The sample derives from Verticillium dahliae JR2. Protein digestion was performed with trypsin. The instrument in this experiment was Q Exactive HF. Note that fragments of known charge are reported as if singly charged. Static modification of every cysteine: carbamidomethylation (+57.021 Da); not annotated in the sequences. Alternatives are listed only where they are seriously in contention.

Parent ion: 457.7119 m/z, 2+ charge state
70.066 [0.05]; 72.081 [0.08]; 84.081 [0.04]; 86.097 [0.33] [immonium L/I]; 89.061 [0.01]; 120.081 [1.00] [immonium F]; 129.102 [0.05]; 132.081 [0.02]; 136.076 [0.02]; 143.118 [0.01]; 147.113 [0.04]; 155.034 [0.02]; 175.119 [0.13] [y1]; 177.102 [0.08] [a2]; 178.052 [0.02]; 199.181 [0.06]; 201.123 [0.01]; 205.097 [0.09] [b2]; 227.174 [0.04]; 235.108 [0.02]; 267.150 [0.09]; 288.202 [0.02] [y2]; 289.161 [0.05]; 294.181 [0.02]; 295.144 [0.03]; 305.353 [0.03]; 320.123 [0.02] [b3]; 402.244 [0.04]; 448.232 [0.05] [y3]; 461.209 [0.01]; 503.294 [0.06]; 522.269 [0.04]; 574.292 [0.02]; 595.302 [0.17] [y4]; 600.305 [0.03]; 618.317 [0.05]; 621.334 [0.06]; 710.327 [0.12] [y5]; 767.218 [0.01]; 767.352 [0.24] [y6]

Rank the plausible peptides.
1. FGDFCIR [near certain]

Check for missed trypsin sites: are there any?
Missed sites: 0.